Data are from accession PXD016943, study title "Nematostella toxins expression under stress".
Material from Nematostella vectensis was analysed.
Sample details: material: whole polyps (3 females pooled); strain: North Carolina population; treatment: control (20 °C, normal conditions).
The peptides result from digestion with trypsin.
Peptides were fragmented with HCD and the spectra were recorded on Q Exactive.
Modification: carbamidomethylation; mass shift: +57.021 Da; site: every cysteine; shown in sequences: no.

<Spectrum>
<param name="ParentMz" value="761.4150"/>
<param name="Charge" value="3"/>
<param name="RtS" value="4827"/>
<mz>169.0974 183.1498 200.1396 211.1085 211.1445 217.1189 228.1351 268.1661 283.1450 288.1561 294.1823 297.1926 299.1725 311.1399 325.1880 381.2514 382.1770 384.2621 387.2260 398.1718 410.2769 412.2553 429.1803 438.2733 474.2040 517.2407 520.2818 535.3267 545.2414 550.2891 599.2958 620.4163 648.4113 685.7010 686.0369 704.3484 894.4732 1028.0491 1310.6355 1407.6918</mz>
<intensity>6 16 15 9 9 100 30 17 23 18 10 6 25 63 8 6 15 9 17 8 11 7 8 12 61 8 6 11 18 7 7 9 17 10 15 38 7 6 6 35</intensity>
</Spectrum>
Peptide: VQPLGPGLLPPSENTHQQLEK 90%
PTMs: none
Molecular formula: C101H164N28O32
Bonds covered: 6 of 20
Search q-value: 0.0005
Protein: enoyl-CoA hydratase (NEMVEDRAFT_v1g189124, A7SF39)
Location: 230-250
Measured neutral mass: 2281.223 Da
Marked peaks:
ion	m/z
y11	1310.64
y12 +P	1407.69
y12++	704.35
y16++	894.47
y19++ +PLG	1028.05
y19+++	685.70
b2 +VQ	228.14
b3 +P	325.19
b4 +L	438.27
b2-NH3	211.11
a2	200.14
a3	297.19
a4	410.28
int PLG	268.17
int PGLL	381.25
int PLGPGL	535.33
y19+++ isotope	686.04